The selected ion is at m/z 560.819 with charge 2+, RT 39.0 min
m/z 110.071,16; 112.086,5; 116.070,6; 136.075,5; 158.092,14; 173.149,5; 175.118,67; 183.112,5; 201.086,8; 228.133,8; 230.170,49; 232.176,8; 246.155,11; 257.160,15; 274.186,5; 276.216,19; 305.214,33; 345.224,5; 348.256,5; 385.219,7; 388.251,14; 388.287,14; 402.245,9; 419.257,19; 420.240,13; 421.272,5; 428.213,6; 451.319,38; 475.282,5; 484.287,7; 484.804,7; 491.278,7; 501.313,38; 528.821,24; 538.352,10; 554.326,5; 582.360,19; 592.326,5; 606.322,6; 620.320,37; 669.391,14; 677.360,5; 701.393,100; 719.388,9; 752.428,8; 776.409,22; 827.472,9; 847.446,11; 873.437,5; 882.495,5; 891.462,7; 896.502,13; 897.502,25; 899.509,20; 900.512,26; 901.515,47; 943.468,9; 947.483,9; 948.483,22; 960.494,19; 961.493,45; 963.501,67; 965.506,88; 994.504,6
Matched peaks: 112.09 [Imm-R-NH3], 158.09 [y1-NH3], 175.12 [y1], 228.13 [int(VGA)], 257.16 [y2-NH3], 274.19 [y2], 305.21 [intact tag], 345.22 [y3], 385.22 [y4-NH3], 402.25 [y4], 420.24 [b1], 484.29 [y5-NH3], 491.28 [b2], 501.31 [y5], 592.33 [a3], 620.32 [b3], 701.39 [y7], 719.39 [b4], 776.41 [b5], 847.45 [b6]
First choice: [+304.2071]-DAEVGAVR
Conf.: confident
Competing matches: none close
Modifications: a TMTpro tag on the N-terminus; Theoretical neutral mass: 1119.6209 Da; Share of listed intensity explained: 36%; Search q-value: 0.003; Source protein: Tapasin-related protein (Tapbpl, Q8VD31); Precursor neutral mass: 1119.623 Da; Order taken from the database: none

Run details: The sample was prepared from Mus musculus. Protease for the digest: trypsin. The data come from Orbitrap Fusion Lumos.